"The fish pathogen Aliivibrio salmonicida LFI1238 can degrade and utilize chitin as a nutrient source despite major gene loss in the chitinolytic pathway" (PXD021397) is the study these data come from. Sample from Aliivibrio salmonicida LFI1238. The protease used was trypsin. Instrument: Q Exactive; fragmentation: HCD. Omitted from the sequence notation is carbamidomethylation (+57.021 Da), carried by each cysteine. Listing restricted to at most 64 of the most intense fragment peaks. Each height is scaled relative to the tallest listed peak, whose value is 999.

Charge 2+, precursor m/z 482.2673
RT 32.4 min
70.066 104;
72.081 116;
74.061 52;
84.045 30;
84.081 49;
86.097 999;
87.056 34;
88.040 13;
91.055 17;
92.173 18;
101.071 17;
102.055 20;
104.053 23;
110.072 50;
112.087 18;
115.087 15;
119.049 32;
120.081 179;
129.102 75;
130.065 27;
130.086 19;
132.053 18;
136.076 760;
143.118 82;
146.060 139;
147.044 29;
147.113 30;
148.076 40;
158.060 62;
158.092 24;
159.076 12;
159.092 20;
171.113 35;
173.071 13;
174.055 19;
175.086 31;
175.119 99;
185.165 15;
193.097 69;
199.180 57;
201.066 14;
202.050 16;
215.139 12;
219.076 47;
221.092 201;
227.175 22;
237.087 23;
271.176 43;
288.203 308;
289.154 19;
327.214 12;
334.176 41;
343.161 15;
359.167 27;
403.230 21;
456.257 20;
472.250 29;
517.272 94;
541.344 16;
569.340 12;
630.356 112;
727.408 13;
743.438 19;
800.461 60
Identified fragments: immonium L/I 86.097, immonium Y 136.076, y2 288.203, b2 221.092, y5 630.356, y1 175.119, y4 517.272, internal GL-CO 143.118, a2 193.097, y7 800.461, internal LL-CO 199.180, y2-NH3 271.176, b3 334.176, internal GL 171.113, immonium N 87.056, y1-NH3 158.092, internal LL 227.175, y3 403.230, y6 743.438, immonium R-NH3 112.087, internal LND 343.161, immonium D 88.040
Plausible peptides:
1. YGLLNDLR (99%)
Mods: none; Mass error: +1.6 ppm; Explained intensity: 67%; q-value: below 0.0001; From protein: lipopolysaccharide heptosyltransferase II (rfaF, B6EPB8); Position in protein: 114-121; Organism: Aliivibrio salmonicida